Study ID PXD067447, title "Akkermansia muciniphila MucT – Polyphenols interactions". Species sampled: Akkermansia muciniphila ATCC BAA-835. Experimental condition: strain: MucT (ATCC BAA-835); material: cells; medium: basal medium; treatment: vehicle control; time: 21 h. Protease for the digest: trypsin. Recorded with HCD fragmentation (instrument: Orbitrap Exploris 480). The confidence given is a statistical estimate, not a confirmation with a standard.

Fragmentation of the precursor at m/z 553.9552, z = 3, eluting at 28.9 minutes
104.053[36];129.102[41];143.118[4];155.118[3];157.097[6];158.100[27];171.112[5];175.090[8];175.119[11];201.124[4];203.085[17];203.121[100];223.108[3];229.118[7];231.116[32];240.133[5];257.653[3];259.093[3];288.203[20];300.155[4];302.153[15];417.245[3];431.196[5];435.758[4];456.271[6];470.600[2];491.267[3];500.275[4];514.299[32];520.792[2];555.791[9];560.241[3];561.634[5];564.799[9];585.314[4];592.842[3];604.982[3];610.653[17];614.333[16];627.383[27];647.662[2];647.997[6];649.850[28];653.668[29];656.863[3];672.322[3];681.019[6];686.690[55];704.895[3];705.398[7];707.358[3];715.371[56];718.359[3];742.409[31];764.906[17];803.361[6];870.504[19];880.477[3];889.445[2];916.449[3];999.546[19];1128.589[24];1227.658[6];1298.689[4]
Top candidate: MVMAVEEKDLPELR
ID confidence: very high, 99%
Modifications: none
Chemical formula: C71H122N18O23S2
Mass error: +4.0 ppm
Matched intensity: 69%
Protein match: Phosphoribosylformylglycinamidine synthase subunit PurL (purL, B2UP02)
Location: 366-379
Protein's organism: Akkermansia muciniphila
Observed mass: 1658.844 Da
Order not fixed by the main ion series: none
Interpreted peaks:
* 104.053 = immonium M
* 143.118 = internal AV-CO
* 171.112 = internal AV
* 175.090 = internal MA-CO
* 175.119 = y1
* 201.124 = internal VE-CO
* 203.085 = internal MA
* 203.121 = a2
* 229.118 = internal VE
* 231.116 = b2
* 257.653 = y4++
* 259.093 = internal EE
* 288.203 = y2
* 300.155 = internal AVE
* 302.153 = internal VMA
* 417.245 = y3
* 431.196 = internal MAVE
* 435.758 = y7++
* 491.267 = y8-H2O++
* 500.275 = y8++
* 514.299 = y4
* 555.791 = y9-H2O++
* 564.799 = y9++
* 614.333 = y10++
* 627.383 = y5
* 649.850 = y11++
* 715.371 = y12++
* 742.409 = y6
* 764.906 = y13++
* 870.504 = y7
* 999.546 = y8
* 1128.589 = y9
* 1227.658 = y10
* 1298.689 = y11